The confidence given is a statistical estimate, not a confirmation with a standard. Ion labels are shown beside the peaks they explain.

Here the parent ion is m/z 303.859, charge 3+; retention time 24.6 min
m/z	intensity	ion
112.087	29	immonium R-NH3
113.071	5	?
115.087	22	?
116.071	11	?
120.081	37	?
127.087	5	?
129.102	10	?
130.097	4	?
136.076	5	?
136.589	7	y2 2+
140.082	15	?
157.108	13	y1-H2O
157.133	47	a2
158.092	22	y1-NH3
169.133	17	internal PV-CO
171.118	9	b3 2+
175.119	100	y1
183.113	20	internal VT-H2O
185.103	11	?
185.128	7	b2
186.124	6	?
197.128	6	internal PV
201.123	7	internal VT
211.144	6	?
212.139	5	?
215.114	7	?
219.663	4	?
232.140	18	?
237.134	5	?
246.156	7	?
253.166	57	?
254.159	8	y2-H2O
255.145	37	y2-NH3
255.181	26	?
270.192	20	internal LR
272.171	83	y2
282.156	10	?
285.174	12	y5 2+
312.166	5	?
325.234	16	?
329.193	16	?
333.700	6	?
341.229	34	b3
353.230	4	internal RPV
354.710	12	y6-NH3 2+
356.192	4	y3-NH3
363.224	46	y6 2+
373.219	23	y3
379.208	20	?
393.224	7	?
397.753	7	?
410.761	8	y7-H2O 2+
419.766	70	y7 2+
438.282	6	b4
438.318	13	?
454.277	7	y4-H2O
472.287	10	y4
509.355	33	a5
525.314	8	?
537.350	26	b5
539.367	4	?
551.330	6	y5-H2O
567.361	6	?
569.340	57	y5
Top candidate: ALRPVTPR (confidence 99%)
Modifications: none
Molecular formula: C40H72N14O10
Theoretical neutral mass: 908.5556 Da
Explained intensity: 67%

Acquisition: The specimen is from Synechococcus elongatus PCC 7942 = FACHB-805. The sample: strain: PCC 7942; material: isolated thylakoid membranes; genotype: wild type; medium: BG11; treatment: growth light (40 µmol photons m-2 s-1); time: 14 days. Proteolysis: trypsin. The peptides were measured on Q Exactive.